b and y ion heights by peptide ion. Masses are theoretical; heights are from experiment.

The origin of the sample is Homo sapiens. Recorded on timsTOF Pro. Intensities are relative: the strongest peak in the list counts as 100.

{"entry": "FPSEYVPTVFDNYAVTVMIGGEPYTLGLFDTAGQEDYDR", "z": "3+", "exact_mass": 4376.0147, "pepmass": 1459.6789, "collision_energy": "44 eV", "mass_to_charge": [290.1459, 453.2092, 697.2787, 723.3348, 800.3679, 882.3588, 921.4352, 953.3959, 980.9498, 1020.5037, 1073.9818, 1102.4926, 1224.5548, 1316.5389, 1324.6129], "intensity": [100, 42, 30, 59, 72, 33, 65, 49, 72, 45, 76, 55, 78, 29, 6], "annotation": ["y2", "y3", "y5", "b6", "y14²⁺", "y7", "b8", "y8", "y17²⁺", "b9", "y19²⁺", "y20²⁺", "y22²⁺", "y11", "y24²⁺"]}

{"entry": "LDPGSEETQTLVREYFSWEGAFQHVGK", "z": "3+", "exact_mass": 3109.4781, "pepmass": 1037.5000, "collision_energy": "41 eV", "mass_to_charge": [303.2027, 440.2616, 470.2245, 568.3202, 599.2672, 623.3042, 715.3886, 728.3098, 786.4257, 829.3574, 843.4471, 859.9152, 920.9419, 933.4494, 970.4761, 972.4897, 976.9655, 1077.5420, 1134.5264, 1158.5691, 1171.5477, 1192.0951, 1270.6161, 1393.1644, 1441.6908], "intensity": [56, 62, 44, 48, 67, 100, 36, 41, 70, 48, 72, 80, 62, 55, 43, 27, 56, 31, 18, 20, 48, 35, 50, 44, 50], "annotation": ["y3", "y4", "b5", "y5", "b6", "y11²⁺", "y6", "b7", "y7", "b8", "y8", "b15²⁺", "y15²⁺", "b16²⁺", "y16²⁺", "y9", "b17²⁺", "y18²⁺", "b19²⁺", "y10", "b11", "y20²⁺", "b12", "y24²⁺", "y25²⁺"]}

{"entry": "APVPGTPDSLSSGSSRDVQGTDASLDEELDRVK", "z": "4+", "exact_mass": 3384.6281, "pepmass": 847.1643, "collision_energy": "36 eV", "mass_to_charge": [268.1656, 380.2216, 402.2823, 422.2398, 502.2564, 517.3093, 523.2875, 602.3144, 630.3933, 759.4359, 822.3992, 838.4103, 888.4785, 919.9476, 935.4833, 945.4580, 948.4583, 998.9822, 1003.5055, 1226.0834, 1253.6008], "intensity": [90, 57, 33, 100, 55, 43, 57, 42, 69, 58, 90, 86, 46, 78, 7, 28, 80, 58, 30, 74, 63], "annotation": ["b3", "y6²⁺", "y3", "b5", "y8²⁺", "y4", "b6", "y10²⁺", "y5", "y6", "b9", "y15²⁺", "y7", "b19²⁺", "b10", "y17²⁺", "b20²⁺", "b21²⁺", "y8", "y23²⁺", "b14"]}

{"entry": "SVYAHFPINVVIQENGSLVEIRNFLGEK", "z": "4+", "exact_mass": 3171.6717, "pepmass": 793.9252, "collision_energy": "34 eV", "mass_to_charge": [515.2612, 558.2671, 564.7955, 602.8379, 614.3297, 705.3355, 788.4281, 852.9494, 915.4723, 916.9787, 973.5207, 1023.0549, 1029.5153, 1072.5891, 1128.5836, 1227.6521], "intensity": [53, 25, 62, 48, 90, 61, 60, 52, 41, 55, 61, 100, 39, 40, 53, 22], "annotation": ["b9²⁺", "b5", "b10²⁺", "y10²⁺", "b11²⁺", "b6", "y14²⁺", "y15²⁺", "b8", "y16²⁺", "y17²⁺", "y18²⁺", "b9", "y19²⁺", "b10", "b11"]}

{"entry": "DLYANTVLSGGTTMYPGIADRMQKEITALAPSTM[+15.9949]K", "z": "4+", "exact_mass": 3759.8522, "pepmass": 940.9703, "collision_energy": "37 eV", "mass_to_charge": [229.1183, 392.1816, 463.2187, 577.2617, 579.2807, 678.3093, 777.3777, 834.4390, 918.4713, 977.4938, 1034.5153, 1087.5691], "intensity": [75, 53, 76, 19, 51, 64, 50, 55, 98, 37, 33, 100], "annotation": ["b2", "b3", "b4", "b5", "y5", "b6", "b7", "y8", "y16²⁺", "b9", "b10", "y20²⁺"]}